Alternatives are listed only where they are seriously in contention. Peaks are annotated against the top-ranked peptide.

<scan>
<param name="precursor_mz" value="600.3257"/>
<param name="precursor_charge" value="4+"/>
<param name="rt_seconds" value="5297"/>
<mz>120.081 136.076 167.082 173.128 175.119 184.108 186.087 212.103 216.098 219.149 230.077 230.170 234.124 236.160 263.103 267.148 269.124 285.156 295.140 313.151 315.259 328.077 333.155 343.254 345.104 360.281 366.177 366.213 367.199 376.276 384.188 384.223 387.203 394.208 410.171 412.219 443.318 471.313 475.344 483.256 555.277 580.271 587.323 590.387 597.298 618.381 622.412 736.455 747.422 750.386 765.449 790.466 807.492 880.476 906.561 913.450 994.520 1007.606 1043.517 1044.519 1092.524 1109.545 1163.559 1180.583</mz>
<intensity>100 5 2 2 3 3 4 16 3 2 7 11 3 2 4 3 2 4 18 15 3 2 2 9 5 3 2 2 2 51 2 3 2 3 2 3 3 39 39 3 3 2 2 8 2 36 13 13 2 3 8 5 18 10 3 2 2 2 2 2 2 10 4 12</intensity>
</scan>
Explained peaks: Imm-F = 120.08, PN-CO internal = 184.11, AN internal = 186.09, PN internal = 212.10, NT internal = 216.10, DN internal = 230.08, whole tag = 230.17, FD internal = 263.10, FF-CO internal = 267.15, VAN internal = 285.16, FF internal = 295.14, PNT internal = 313.15, a1 = 315.26, ANF internal = 333.16, b1 = 343.25, DND internal = 345.10, y1 = 376.28, APNT internal = 384.19, FFD internal = 410.17, PNTV internal = 412.22, a2 = 443.32, b2 = 471.31, y2 = 475.34, PNTVA internal = 483.26, a3 = 590.39, PNTVAN internal = 597.30, b3 = 618.38, y3 = 622.41, y4 = 736.46, b4 = 765.45, y5-NH3 = 790.47, y5 = 807.49, b5 = 880.48, y6 = 906.56, b6 = 994.52, y7 = 1007.61, b7-NH3 = 1092.52, b7 = 1109.55, b8-NH3 = 1163.56, b8 = 1180.58
Peptide call: [+229.1629]-LQFFDNDAPNTVANFVK[+229.1629] [0.99]
Mods: a TMT 6/10/11-plex tag on the N-terminus and a TMT 6/10/11-plex tag on K17 | Formula: C105[13C]8H170N24[15N]2O31 | Mass error: +0.1 ppm | Matched intensity: 90% | Protein match: Peptidyl-prolyl cis-trans isomerase (rot, P29820) | Organism: Synechococcus elongatus | Observed mass: 2397.274 Da | Order not fixed by the main ion series: P9-N10

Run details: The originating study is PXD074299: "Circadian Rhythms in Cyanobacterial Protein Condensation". Origin (species): Synechococcus elongatus PCC 7942 = FACHB-805. Sample conditions: strain: PCC 7942; time: dawn; extract: soluble supernatant fraction. Digestion of the proteins employed trypsin. Spectra were acquired by HCD fragmentation; the instrument was Orbitrap Fusion Lumos.